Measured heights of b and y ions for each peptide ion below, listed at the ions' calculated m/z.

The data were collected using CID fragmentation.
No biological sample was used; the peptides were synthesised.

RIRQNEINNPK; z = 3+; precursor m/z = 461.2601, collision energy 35
m=147.1128 h=2 [y1] / m=179.6079 h=1 [y3^2] / m=213.6504 h=2 [b3^2] / m=244.1656 h=18 [y2] / m=270.1924 h=1 [b2] /
m=277.6797 h=2 [b4^2] / m=293.1714 h=1 [y5^2] / m=334.7012 h=2 [b5^2] / m=358.2085 h=2 [y3] / m=399.2225 h=16 [b6^2] /
m=414.7141 h=1 [y7^2] / m=426.2935 h=3 [b3] / m=455.7645 h=53 [b7^2] / m=472.2514 h=6 [y4] / m=512.7859 h=30 [b8^2] /
m=554.3521 h=2 [b4] / m=556.7940 h=4 [y9^2] / m=569.8074 h=100 [b9^2] / m=585.3355 h=9 [y5] / m=613.3360 h=4 [y10^2] /
m=618.3338 h=5 [b10^2] / m=714.3781 h=1 [y6] / m=797.4377 h=1 [b6] / m=828.4210 h=1 [y7] / m=910.5217 h=1 [b7] /
m=956.4796 h=1 [y8] / m=1024.5647 h=1 [b8]

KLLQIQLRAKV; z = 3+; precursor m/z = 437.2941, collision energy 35
m=159.1128 h=4 [y3^2] / m=178.1388 h=1 [b3^2] / m=237.1634 h=2 [y4^2] / m=242.1681 h=11 [b4^2] / m=242.1863 h=11 [b2] /
m=246.1812 h=3 [y2] / m=293.7054 h=2 [y5^2] / m=298.7101 h=2 [b5^2] / m=317.2183 h=2 [y3] / m=355.2704 h=9 [b3] /
m=357.7347 h=4 [y6^2] / m=362.7394 h=2 [b6^2] / m=414.2767 h=22 [y7^2] / m=419.2815 h=42 [b7^2] / m=473.3195 h=6 [y4] /
m=478.3060 h=17 [y8^2] / m=483.3289 h=5 [b4] / m=497.3320 h=2 [b8^2] / m=532.8506 h=23 [b9^2] / m=534.8480 h=81 [y9^2] /
m=586.4035 h=11 [y5] / m=591.3901 h=100 [y10^2] / m=596.4130 h=33 [b5] / m=596.8981 h=33 [b10^2] / m=714.4621 h=8 [y6] /
m=724.4716 h=1 [b6] / m=827.5461 h=7 [y7] / m=837.5557 h=1 [b7] / m=955.6047 h=1 [y8] / m=993.6567 h=1 [b8] /
m=1064.6938 h=1 [b9]

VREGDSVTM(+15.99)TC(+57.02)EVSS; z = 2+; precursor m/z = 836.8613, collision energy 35
m=256.1768 h=1 [b2] / m=292.1503 h=1 [y3] / m=372.1878 h=1 [b7^2] / m=385.2194 h=1 [b3] / m=421.1929 h=2 [y4] /
m=442.2408 h=2 [b4] / m=496.2293 h=1 [b9^2] / m=557.2678 h=10 [b5] / m=581.2236 h=6 [y5] / m=626.7684 h=5 [b11^2] /
m=644.2998 h=9 [b6] / m=682.2712 h=43 [y6] / m=691.2897 h=52 [b12^2] / m=740.8240 h=100 [b13^2] / m=743.3682 h=34 [b7] /
m=784.3400 h=59 [b14^2] / m=787.3271 h=4 [y14^2] / m=844.4159 h=5 [b8] / m=930.3543 h=16 [y8] / m=991.4513 h=21 [b9] /
m=1029.4227 h=1 [y9] / m=1092.4990 h=14 [b10] / m=1116.4547 h=3 [y10] / m=1231.4817 h=1 [y11] / m=1252.5297 h=8 [b11] /
m=1381.5723 h=14 [b12] / m=1417.5458 h=3 [y13] / m=1480.6406 h=5 [b13]

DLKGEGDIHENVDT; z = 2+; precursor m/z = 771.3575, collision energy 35
m=229.1183 h=1 [b2] / m=235.0925 h=1 [y2] / m=334.1609 h=1 [y3] / m=357.2133 h=2 [b3] / m=358.1665 h=1 [b7^2] /
m=414.1983 h=1 [y7^2] / m=414.2347 h=1 [b4] / m=448.2038 h=1 [y4] / m=483.2380 h=1 [b9^2] / m=500.2225 h=1 [y9^2] /
m=543.2773 h=8 [b5] / m=547.7593 h=4 [b10^2] / m=577.2464 h=2 [y5] / m=593.2546 h=3 [y11^2] / m=600.2988 h=6 [b6] /
m=604.7808 h=14 [b11^2] / m=654.3149 h=55 [b12^2] / m=657.3021 h=18 [y12^2] / m=711.8284 h=100 [b13^2] / m=713.8441 h=57 [y13^2] /
m=714.3053 h=57 [y6] / m=715.3257 h=23 [b7] / m=827.3893 h=16 [y7] / m=828.4098 h=13 [b8] / m=942.4163 h=2 [y8] /
m=965.4687 h=14 [b9] / m=999.4378 h=12 [y9] / m=1094.5112 h=11 [b10] / m=1128.4803 h=2 [y10] / m=1185.5018 h=24 [y11] /
m=1208.5542 h=3 [b11] / m=1307.6227 h=1 [b12] / m=1313.5968 h=1 [y12] / m=1422.6495 h=1 [b13] / m=1426.6809 h=1 [y13]

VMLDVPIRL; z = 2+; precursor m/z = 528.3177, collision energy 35
m=231.1162 h=36 [b2] / m=249.6736 h=1 [y4^2] / m=288.2030 h=5 [y2] / m=299.2078 h=4 [y5^2] / m=344.2002 h=11 [b3] /
m=401.2871 h=1 [y3] / m=413.2633 h=11 [y7^2] / m=459.2272 h=20 [b4] / m=462.7704 h=17 [b8^2] / m=478.7835 h=8 [y8^2] /
m=498.3398 h=100 [y4] / m=558.2956 h=47 [b5] / m=597.4083 h=19 [y5] / m=655.3484 h=1 [b6] / m=712.4352 h=42 [y6] /
m=768.4324 h=3 [b7] / m=825.5193 h=94 [y7] / m=924.5335 h=1 [b8] / m=956.5598 h=2 [y8]

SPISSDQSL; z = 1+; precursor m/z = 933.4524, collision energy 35
m=298.1761 h=15 [b3] / m=347.1925 h=3 [y3] / m=385.2082 h=17 [b4] / m=462.2195 h=3 [y4] / m=472.2402 h=10 [b5] /
m=549.2515 h=11 [y5] / m=587.2672 h=79 [b6] / m=636.2835 h=60 [y6] / m=715.3257 h=98 [b7] / m=749.3676 h=26 [y7] /
m=802.3577 h=100 [b8] / m=846.4203 h=9 [y8]

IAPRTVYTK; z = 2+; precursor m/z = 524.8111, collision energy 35
m=147.1128 h=1 [y1] / m=185.1284 h=6 [b2] / m=248.1605 h=9 [y2] / m=270.1686 h=1 [b5^2] / m=319.7029 h=1 [b6^2] /
m=401.2345 h=1 [b7^2] / m=411.2238 h=12 [y3] / m=432.7505 h=100 [y7^2] / m=438.2823 h=3 [b4] / m=451.7584 h=1 [b8^2] /
m=468.2691 h=22 [y8^2] / m=510.2922 h=2 [y4] / m=539.3300 h=1 [b5] / m=611.3399 h=3 [y5] / m=638.3984 h=15 [b6] /
m=767.4410 h=1 [y6] / m=801.4617 h=34 [b7] / m=864.4938 h=37 [y7] / m=902.5094 h=31 [b8] / m=935.5309 h=2 [y8]

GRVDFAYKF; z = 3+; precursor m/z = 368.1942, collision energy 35
m=157.1028 h=1 [b3^2] / m=166.0863 h=16 [y1] / m=214.1299 h=6 [b2] / m=229.1259 h=9 [y3^2] / m=264.6445 h=21 [y4^2] /
m=288.1505 h=24 [b5^2] / m=294.1812 h=4 [y2] / m=313.1983 h=1 [b3] / m=323.6690 h=97 [b6^2] / m=338.1787 h=6 [y5^2] /
m=395.6921 h=1 [y6^2] / m=405.2007 h=3 [b7^2] / m=428.2252 h=8 [b4] / m=445.2263 h=1 [y7^2] / m=457.2445 h=100 [y3] /
m=469.2481 h=4 [b8^2] / m=523.2769 h=23 [y8^2] / m=528.2817 h=26 [y4] / m=575.2936 h=15 [b5] / m=646.3307 h=4 [b6] /
m=675.3501 h=1 [y5] / m=790.3770 h=1 [y6] / m=809.3940 h=1 [b7]

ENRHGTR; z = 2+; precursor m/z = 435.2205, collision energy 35
m=175.1190 h=2 [y1] / m=244.0928 h=1 [b2] / m=269.1300 h=1 [b4^2] / m=276.1666 h=12 [y2] / m=333.1881 h=9 [y3] /
m=348.1646 h=2 [b6^2] / m=370.6992 h=2 [y6^2] / m=400.1939 h=1 [b3] / m=470.2470 h=1 [y4] / m=537.2528 h=5 [b4] /
m=594.2743 h=100 [b5] / m=626.3481 h=1 [y5] / m=695.3220 h=3 [b6] / m=740.3911 h=3 [y6]

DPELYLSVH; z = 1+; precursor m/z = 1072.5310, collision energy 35
m=342.1296 h=4 [b3] / m=342.1772 h=4 [y3] / m=455.2137 h=8 [b4] / m=455.2613 h=8 [y4] / m=618.2770 h=21 [b5] /
m=618.3246 h=21 [y5] / m=731.3610 h=35 [b6] / m=731.4086 h=35 [y6] / m=818.3931 h=19 [b7] / m=860.4512 h=6 [y7] /
m=917.4615 h=15 [b8] / m=957.5040 h=100 [y8]